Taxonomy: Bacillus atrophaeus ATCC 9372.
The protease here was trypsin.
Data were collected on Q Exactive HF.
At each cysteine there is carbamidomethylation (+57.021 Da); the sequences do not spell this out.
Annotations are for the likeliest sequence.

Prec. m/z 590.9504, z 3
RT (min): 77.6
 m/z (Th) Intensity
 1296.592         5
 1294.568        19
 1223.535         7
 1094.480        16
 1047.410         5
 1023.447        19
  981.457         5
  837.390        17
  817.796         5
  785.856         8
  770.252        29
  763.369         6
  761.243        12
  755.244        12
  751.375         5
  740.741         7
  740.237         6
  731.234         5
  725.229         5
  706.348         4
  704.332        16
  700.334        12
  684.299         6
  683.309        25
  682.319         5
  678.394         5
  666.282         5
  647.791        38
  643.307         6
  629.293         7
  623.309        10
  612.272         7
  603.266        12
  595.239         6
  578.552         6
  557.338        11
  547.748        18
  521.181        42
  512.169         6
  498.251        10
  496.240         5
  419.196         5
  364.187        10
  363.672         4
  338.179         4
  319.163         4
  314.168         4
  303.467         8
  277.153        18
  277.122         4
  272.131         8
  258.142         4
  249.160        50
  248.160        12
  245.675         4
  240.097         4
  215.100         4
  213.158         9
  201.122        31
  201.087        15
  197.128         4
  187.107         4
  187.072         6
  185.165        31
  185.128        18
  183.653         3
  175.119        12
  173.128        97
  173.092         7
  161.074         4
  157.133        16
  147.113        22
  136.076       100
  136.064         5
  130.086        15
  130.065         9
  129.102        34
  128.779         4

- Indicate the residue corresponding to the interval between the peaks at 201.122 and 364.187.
  Gap: 163.065 | Match: tyrosine (Y) | Residue mass: 163.063

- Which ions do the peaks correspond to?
  147.11 is y1 +K; 248.16 is y2 +T; 498.25 is y4 +SY; 629.29 is y5 +M; 700.33 is y6 +A; 837.39 is y7 +H; 419.20 is y7++; 1023.45 is y9 +GE; 1094.48 is y10 +A; 547.75 is y10++; 1223.54 is y11 +E; 612.27 is y11++; 1294.57 is y12 +A; 647.79 is y12++; 704.33 is y13++ +I; 785.86 is y14++ +Y; 201.12 is b2 +SL; 364.19 is b3 +Y; 129.10 is y1-H2O; 130.09 is y1-NH3; 682.32 is y6-H2O; 683.31 is y6-NH3; 603.27 is y11-H2O++; 173.13 is a2; 157.13 is int IA-CO; 173.09 is int AE-CO; 185.13 is int IA; 187.07 is int GE; 201.09 is int AE; 249.16 is int LY-CO; 277.15 is int LY; 314.17 is int IAE; 136.08 is Y immonium

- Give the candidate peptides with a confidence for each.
  SLYIAEAGEHAMSYTK
Probability: 99%

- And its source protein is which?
  Hydrolase (BATR1942_10110, A0ABM5LYV6), residues 298 to 313.

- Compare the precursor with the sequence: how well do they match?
  By calculation the m/z is 590.9504, which means an error of 0.0 ppm.

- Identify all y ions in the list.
  y1, y2, y4, y5, y6, y7, y9, y10, y11, y12, y13 and y14.